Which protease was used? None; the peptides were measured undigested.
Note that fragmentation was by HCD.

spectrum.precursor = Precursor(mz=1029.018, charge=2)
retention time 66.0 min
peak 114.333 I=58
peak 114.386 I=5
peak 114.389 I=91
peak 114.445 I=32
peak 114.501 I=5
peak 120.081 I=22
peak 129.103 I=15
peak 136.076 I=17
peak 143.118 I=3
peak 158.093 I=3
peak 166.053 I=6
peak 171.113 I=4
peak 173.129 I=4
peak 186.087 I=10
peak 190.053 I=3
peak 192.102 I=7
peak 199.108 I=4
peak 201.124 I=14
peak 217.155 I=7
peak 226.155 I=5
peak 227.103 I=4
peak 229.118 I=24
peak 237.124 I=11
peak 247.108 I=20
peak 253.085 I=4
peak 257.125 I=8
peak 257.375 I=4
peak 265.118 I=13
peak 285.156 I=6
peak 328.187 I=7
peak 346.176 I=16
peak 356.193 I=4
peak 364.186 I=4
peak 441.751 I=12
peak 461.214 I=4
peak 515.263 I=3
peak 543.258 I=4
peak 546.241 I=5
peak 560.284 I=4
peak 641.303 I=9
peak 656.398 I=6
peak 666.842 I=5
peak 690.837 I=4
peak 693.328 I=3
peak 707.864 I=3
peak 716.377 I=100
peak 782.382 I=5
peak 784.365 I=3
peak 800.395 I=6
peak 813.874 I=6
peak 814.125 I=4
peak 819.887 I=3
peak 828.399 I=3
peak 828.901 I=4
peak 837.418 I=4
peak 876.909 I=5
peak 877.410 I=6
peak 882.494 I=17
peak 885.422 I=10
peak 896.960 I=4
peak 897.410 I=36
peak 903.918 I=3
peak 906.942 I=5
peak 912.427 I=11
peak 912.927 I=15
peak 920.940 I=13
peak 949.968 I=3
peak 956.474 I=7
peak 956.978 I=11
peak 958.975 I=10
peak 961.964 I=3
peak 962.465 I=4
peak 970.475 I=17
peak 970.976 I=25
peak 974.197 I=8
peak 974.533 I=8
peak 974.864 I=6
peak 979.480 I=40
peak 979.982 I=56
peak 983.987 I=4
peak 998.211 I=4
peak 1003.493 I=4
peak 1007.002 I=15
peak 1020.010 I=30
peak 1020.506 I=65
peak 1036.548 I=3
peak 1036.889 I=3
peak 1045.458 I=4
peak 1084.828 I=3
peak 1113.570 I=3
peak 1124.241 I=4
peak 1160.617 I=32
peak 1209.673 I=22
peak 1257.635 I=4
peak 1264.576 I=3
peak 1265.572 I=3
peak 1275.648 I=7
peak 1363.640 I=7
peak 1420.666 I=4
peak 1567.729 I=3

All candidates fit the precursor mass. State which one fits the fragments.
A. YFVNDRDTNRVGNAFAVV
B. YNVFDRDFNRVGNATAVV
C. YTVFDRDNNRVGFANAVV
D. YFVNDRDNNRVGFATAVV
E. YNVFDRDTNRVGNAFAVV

Candidate C, YTVFDRDNNRVGFANAVV.

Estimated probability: 99%
Fragment matches:
immonium F: 120.081
immonium Y: 136.076
internal-AV-CO: 143.118
internal-AN-CO: 158.093
internal-AV: 171.113
internal-TV-CO: 173.129
internal-AN: 186.087
internal-TV: 201.124
y2: 217.155
a2: 237.124
b2-H2O: 247.108
internal-ANA: 257.125
b2: 265.118
internal-NAV: 285.156
b3-H2O: 346.176
internal-ANAV: 356.193
b3: 364.186
b10 2+: 641.303
b11 2+: 690.837
y13-NH3 2+: 707.864
y13 2+: 716.377
b6: 782.382
b13-NH3 2+: 784.365
b14-NH3 2+: 819.887
b14 2+: 828.399
b14 2+ iso1: 828.901
b15-NH3 2+: 876.909
b15-NH3 2+ iso1: 877.410
b15 2+: 885.422
y16 2+: 896.960
b7: 897.410
b16-NH3 2+: 912.427
b16-NH3 2+ iso1: 912.927
b16 2+: 920.940
b17-NH3 2+: 961.964
b17-NH3 2+ iso1: 962.465
b17 2+: 970.475
b17 2+ iso1: 970.976
precursor-H2O 2+: 1020.010
precursor-NH3 2+: 1020.506
y11: 1160.617
y12-H2O: 1257.635
b10-NH3: 1264.576
b10-NH3 iso1: 1265.572
y12: 1275.648
b11-NH3: 1363.640
b12-NH3: 1420.666
b13-NH3: 1567.729